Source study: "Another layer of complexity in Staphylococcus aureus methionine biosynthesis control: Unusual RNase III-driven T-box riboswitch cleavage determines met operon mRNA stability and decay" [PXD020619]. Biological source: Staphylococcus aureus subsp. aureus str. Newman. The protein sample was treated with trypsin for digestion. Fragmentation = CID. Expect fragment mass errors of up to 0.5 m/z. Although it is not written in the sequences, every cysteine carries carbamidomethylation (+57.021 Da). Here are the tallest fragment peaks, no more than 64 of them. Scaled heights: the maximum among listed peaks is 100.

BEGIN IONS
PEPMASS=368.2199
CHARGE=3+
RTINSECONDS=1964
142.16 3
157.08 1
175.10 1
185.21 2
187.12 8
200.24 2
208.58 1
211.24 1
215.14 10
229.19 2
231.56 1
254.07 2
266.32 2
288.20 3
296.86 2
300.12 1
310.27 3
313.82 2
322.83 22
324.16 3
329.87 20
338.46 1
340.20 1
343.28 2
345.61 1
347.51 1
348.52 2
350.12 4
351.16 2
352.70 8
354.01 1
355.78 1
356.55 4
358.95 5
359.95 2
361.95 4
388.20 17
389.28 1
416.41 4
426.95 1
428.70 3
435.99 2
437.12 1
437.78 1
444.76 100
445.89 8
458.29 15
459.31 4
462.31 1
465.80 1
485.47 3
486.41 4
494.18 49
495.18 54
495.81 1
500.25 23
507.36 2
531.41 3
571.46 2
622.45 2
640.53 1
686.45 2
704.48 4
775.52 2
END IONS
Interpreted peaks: y(6)²⁺ 324.16 | y(7) +G 704.48 | y(7)²⁺ 352.70 | y(8) +A 775.52 | y(9)²⁺ +I 444.76 | y(10)²⁺ +T 495.18 | b(2) +IT 215.14 | b(3)-H2O 310.27 | a(2) 187.12 | y(8)²⁺ or y(3)-NH3 388.20
Best candidate: ITIAGGQGHLK(+8.01) (near certain, 99%)
Elemental formula: C42[13C]6H83N13[15N]2O14 | Calculated mass: 1101.6386 Da | Precursor error: -0.7 ppm | Bond coverage: 5 of 10 | Protein match: Aminotransferase, class V (NWMN_1616, A0A0H3K8Z8) | Protein's organism: Staphylococcus aureus | Observed mass: 1101.638 Da